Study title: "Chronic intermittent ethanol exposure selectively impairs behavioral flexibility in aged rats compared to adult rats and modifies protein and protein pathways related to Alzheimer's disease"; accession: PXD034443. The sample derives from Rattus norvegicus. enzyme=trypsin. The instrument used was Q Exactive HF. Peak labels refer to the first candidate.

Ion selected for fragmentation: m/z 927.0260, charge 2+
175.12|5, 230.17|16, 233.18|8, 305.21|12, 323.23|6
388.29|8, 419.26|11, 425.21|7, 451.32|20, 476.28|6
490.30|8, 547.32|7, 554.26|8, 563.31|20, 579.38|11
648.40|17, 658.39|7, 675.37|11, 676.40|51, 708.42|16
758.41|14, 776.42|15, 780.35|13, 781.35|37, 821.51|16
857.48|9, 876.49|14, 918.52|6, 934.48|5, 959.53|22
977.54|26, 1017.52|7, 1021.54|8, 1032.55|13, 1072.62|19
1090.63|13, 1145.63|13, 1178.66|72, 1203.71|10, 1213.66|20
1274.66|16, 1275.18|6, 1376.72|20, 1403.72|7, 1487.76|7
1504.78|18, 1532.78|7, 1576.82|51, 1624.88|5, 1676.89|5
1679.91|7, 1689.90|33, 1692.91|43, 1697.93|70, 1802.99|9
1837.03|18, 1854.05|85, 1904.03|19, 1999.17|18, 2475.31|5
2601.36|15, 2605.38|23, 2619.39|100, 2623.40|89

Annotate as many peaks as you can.
451.32 = y1, 579.38 = y2, 708.42 = y3, 821.51 = y4, 476.28 = b2, 563.31 = b3, 676.40 = b4, 1032.55 = b7, 1145.63 = b8, 1274.66 = b9, 658.39 = b4-18, 648.40 = a4, 305.21 = whole tag

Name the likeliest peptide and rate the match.
(+304.21)-GNSLPC(+57.02)VLEQK(+304.21) - near certain
Apparently also in the isolation window: (+304.21)-NAGQTVTIIAQYK(+304.21)PEEYSR [z=3] - 175.12 = y1, 425.21 = y3, 490.30 = b2, 547.32 = b3, 554.26 = y4, 675.37 = b4, 776.42 = b5, 780.35 = y6